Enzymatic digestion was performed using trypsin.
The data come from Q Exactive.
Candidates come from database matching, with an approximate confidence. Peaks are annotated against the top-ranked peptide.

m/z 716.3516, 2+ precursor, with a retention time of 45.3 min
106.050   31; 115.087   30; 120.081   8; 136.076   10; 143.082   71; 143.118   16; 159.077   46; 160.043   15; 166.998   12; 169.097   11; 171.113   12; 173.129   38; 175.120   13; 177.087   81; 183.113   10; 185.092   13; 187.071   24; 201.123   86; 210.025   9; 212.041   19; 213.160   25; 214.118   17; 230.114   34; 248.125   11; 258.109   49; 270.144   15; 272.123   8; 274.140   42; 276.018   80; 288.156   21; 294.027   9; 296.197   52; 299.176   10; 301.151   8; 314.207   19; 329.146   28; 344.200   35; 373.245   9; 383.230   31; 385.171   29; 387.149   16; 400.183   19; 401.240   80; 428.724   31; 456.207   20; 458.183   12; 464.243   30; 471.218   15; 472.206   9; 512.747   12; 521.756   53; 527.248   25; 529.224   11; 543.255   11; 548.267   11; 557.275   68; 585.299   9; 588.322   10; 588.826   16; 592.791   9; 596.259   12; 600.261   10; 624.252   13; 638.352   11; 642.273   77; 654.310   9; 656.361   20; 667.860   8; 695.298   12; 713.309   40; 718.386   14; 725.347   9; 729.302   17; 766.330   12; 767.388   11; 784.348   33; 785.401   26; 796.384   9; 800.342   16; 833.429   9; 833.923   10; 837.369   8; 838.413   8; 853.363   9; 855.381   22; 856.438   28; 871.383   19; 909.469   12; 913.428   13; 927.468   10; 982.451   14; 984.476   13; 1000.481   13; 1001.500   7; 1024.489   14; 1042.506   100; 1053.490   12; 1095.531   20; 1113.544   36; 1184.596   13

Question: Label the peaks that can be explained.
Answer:
b(11) 1042.506
b(2) 201.123
y(2) 177.087
b(4) 401.240
b(3)-H2O 296.197
internal AAD 258.109
y(2)-H2O 159.077
a(2) 173.129
b(12) 1113.544
y(3)-H2O 230.114
b(4)-H2O 383.230
y(1) 106.050
internal PSAE 385.171
b(9) 856.438
internal AADA 329.146
b(8) 785.401
internal PSAEAA 527.248
internal SLS 288.156
internal PSAEA 456.207
b(12)-H2O 1095.531
b(7) 656.361
b(3) 314.207
internal AAA 214.118
internal EAAD 387.149
internal SLS-H2O 270.144
b(11)-H2O 1024.489
b(10)-H2O 909.469
b(8)-H2O 767.388
y(3) 248.125
b(7)-H2O 638.352
b(2)-H2O 183.113
a(4) 373.245
internal SPS 272.123
y(4)-H2O 301.151

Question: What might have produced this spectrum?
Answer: {"ISLSPSAEAADAAAAS": "confident"}

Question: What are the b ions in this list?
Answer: b2, b3, b4, b7, b8, b9, b11 and b12.

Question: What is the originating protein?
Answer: Polyribonucleotide nucleotidyltransferase (pnp, Q0RDT1), residues 714 to 729.